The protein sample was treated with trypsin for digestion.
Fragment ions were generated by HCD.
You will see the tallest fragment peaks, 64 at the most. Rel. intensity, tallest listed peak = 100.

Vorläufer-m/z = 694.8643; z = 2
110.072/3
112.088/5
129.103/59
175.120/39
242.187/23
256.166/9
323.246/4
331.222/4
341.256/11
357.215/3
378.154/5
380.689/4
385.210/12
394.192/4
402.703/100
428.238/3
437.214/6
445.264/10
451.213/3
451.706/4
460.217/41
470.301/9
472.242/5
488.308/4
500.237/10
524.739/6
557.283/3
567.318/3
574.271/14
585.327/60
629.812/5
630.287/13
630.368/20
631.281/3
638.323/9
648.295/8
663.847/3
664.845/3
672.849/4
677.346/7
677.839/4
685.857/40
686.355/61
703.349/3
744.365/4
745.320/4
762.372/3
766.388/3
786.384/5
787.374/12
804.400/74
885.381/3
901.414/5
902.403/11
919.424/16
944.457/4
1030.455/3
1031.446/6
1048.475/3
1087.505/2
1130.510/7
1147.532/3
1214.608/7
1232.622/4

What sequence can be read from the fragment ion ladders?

Charge 2+ and m/z 694.8643 put the neutral mass of the precursor at 1387.714 Da.

We read the y series from the C-terminus, starting from water plus a proton (19.018):
y1 175.120: +156.102 = R
y2 331.222: +156.102 = R
y3 445.264: +114.042 = N
y5 703.349: +258.085 = possibly E + E
y6 804.400: +101.051 = T
y7 919.424: +115.024 = possibly D
y8 1048.475: +129.051 = E
y9 1147.532: +99.057 = V
The last y ion falls 241.19 short of MH+, which corresponds to tentatively K + L/I, order unknown

Start at 1.007 (a proton) and follow the b series from the N-terminus:
b2 242.187: +241.180 = tentatively K + L/I, order unknown
b3 341.256: +99.069 = V
b4 470.301: +129.045 = E
b5 585.327: +115.026 = possibly D
b? 944.457: +359.130 = a stretch that the mass alone does not identify
b? 1214.608: +270.151 = tentatively N + R, order unknown
Gap between the last b ion and the whole peptide (MH+, less water): 156.10 = R

Putting the steps together: [241.180 Da]VE[115.026 Da]T[258.085 Da]NRR. This is not a full sequence.

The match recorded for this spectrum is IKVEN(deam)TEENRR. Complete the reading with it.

241.180 = IK (calculated 241.179)
115.026 = N(deam) (calculated 115.027)
258.085 = EE (calculated 258.085)
The whole peptide comes to 1387.706 Da, against 1387.714 measured.

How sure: 99%
Fragment matches:
  402.703 y6^2+
  804.400 y6
  686.355 p-17^2+
  585.327 b5
  460.217 y7^2+
  685.857 p-18^2+
  175.120 y1
  242.187 b2
  919.424 y7
  574.271 y9^2+
  787.374 y6-17
  341.256 b3
  902.403 y7-17
  445.264 y3
  638.323 y10^2+
  470.301 b4
  1130.510 y9-17
  1214.608 b10
  524.739 y8^2+
  1031.446 y8-17
  629.812 y10-17^2+
  472.242 KVEN(deam) internal
  786.384 y6-18
  901.414 y7-18
  112.088 immonium R-17
  451.706 y7-17^2+
  394.192 y6-17^2+
  323.246 b3-18
  944.457 b8
  331.222 y2
  451.213 y7-18^2+
  357.215 KVE internal
  557.283 y4-17
  1147.532 y9
  428.238 y3-17
  567.318 b5-18
  703.349 y5
  1030.455 y8-18
  1048.475 y8